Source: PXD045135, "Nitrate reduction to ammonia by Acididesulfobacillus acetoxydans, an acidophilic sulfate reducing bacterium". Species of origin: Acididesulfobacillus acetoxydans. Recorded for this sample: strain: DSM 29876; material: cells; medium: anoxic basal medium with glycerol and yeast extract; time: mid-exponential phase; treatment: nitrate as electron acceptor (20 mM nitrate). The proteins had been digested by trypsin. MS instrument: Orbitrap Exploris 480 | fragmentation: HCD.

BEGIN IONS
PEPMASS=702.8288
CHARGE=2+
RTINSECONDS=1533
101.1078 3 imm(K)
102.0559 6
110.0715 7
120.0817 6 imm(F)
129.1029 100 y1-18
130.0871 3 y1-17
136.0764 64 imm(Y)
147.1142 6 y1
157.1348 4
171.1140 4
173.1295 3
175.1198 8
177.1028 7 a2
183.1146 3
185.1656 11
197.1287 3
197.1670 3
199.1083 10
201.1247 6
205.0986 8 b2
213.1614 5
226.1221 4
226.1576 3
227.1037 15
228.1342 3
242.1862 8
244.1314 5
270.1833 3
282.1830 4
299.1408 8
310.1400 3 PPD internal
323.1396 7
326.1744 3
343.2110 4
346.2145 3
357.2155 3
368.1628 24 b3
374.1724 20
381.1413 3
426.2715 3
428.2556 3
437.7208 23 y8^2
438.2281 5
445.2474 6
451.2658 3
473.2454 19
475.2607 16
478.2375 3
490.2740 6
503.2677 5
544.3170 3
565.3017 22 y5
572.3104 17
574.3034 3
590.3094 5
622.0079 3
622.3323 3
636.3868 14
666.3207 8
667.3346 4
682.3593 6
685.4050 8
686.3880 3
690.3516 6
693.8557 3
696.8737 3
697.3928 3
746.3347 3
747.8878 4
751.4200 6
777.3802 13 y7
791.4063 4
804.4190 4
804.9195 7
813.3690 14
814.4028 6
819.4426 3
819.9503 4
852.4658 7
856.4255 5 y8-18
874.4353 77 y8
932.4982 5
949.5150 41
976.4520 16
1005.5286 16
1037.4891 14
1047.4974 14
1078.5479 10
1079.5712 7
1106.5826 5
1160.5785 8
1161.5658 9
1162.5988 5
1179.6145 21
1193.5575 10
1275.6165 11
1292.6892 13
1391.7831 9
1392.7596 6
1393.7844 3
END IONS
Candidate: GFYYPPDPASYK, 0.99
PTMs: none; Chemical formula: C69H89N13O19; Theoretical neutral mass: 1403.6398 Da; Precursor mass error: +2.3 ppm; Source protein: CO dehydrogenase flavoprotein-like, FAD-binding, subdomain 2 (DEACI_0105, A0A8S0WDR4); Protein positions: 125-136; Measured neutral mass: 1403.643 Da
Looks chimeric with: KDLAYFGEFGTR, charge 2, m/z 702.35; its peaks: y1 175.1198, b2 244.1314, b3 357.2155, b4 428.2556, y6 666.3207, y8 976.4520, y9 1047.4974, y10 1160.5785, y11 1275.6165